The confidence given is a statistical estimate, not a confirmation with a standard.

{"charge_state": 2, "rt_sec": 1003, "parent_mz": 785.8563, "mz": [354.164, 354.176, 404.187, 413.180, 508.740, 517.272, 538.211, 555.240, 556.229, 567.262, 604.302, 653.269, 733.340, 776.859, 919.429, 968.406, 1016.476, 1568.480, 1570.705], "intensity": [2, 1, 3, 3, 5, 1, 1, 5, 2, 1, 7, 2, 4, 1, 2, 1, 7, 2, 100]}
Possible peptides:
* QLES[Dehydrated]DPWESINDR (prob. 50%)
* QLESD[Dehydrated]PWESINDR (prob. 35%)
* none of these (prob. 15%)
Localization is not certain.
Protein's organism: Akkermansia muciniphila
Measured neutral mass: 1569.698 Da
Fragment matches (best match): 404.187 y3, 517.272 y4, 604.302 y5, 733.340 y6, 919.429 y7, 1016.476 y8, 508.740 y8++, 555.240 b5, 354.164 b3-NH3, 538.211 b5-NH3, 776.859 precursor-H2O++, 1570.705 precursor, 413.180 int(PWE)

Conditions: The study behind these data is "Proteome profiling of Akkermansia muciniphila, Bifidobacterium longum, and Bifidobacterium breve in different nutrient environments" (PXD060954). Species sampled: Akkermansia muciniphila ATCC BAA-835. Cell pellets lysed in 8 M urea, reduced, FASP alkylation and trypsin digestion, C18 ZipTip desalting; nanoElute C18 (25 cm Aurora) separation on a timsTOF Pro in positive DDA-PASEF mode; spectral counting (NSAF) quantification. Recorded for this sample: strain: ATCC BAA-835; treatment: monoculture; medium: BHI base medium; material: cell pellet; time: 24 h. Protein cleavage by trypsin. Which instrument? timsTOF Pro.